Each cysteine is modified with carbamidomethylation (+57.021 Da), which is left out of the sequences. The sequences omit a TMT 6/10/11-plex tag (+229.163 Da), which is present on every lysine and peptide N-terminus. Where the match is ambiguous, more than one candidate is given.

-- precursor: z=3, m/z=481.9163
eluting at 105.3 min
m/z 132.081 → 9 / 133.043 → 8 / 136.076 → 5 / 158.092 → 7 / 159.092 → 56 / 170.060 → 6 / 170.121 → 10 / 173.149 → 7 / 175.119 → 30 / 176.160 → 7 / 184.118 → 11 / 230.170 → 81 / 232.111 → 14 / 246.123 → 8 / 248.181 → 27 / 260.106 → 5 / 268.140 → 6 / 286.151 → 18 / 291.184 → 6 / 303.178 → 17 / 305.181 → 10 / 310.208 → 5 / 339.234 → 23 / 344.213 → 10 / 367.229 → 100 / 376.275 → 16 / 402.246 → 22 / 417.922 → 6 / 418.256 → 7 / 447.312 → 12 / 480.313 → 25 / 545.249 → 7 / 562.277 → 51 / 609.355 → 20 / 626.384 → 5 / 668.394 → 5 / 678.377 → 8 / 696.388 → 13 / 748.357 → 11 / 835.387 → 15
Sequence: HLESWCVQR
Posterior probability: 99%
Chemical formula: C60[13C]4H99N18[15N]O17S
Precursor mass error: -1.4 ppm
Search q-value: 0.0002
From protein: NADH dehydrogenase [ubiquinone] 1 beta subcomplex subunit 9 (NDUFB9, Q9Y6M9)
Residues the ladder does not order: none
Annotated peaks:
y1	175.119
y2	303.178
y3	402.246
y4	562.277
y5	748.357
y6	835.387
b1	367.229
b1++	184.118
b2	480.313
b3	609.355
b3++	305.181
b4	696.388
y1-NH3	158.092
y2-NH3	286.151
y4-NH3	545.249
b4-H2O	678.377
a1	339.234
a4	668.394
internal-CV-CO	232.111
internal-CV	260.106
immonium C(cam)	133.043
immonium W	159.092
tag ion	230.170

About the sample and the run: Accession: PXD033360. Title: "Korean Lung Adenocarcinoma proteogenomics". The material is from Homo sapiens. The sample: material: lung tissue; clinical group: never-smoker lung adenocarcinoma without EGFR or ALK alteration; extract: tryptic peptides, high-pH reversed-phase fraction, global proteome; fraction: 19. The protein sample was treated with trypsin for digestion. The mass spectrometer used was Q Exactive, with HCD as the fragmentation method.